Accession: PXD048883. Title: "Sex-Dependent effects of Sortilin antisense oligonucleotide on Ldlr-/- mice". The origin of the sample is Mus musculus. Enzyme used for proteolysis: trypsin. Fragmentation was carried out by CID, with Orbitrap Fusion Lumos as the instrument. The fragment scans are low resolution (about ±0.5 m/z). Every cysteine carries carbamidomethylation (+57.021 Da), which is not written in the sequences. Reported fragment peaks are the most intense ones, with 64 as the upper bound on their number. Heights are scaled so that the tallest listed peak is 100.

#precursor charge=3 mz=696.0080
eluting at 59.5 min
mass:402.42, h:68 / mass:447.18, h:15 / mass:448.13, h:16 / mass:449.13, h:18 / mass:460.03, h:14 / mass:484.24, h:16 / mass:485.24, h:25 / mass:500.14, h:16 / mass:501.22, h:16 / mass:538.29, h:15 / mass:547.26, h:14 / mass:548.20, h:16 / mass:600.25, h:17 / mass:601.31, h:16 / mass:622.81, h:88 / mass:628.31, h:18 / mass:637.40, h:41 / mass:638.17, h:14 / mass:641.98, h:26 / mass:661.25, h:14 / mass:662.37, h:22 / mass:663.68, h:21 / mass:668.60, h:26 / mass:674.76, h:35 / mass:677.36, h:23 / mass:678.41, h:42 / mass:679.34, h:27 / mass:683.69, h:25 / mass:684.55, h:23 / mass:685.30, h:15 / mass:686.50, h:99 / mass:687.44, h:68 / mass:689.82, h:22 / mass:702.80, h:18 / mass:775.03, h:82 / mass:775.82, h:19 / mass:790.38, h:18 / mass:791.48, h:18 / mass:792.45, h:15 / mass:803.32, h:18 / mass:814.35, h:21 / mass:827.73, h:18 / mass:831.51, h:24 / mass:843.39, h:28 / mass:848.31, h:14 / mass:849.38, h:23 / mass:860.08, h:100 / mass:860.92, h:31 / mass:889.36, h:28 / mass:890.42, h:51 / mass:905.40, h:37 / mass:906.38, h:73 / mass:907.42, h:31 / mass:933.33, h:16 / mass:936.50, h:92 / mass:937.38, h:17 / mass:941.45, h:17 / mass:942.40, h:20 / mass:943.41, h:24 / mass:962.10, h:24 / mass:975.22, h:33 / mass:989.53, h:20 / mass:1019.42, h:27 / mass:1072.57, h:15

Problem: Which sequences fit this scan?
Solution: YGFGLM(ox)QPEEDVPIRYR
Assignment confidence: confident

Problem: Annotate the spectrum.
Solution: y6++ (402.42) | b5 (538.29) | y15+++ (622.81) | y10++ (637.40) | y5-H2O (686.50) | y12++ (775.03) | y6 (803.32) | y13++ (831.51) | y14++ (860.08) | y16++ (962.10)

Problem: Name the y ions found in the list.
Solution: y6, y10, y12, y13, y14, y15 and y16.

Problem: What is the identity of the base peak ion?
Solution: m/z 860.08 is assigned as y14++, that is, the last 14 residues (GLMQPEEDVPIRYR), charge 2+.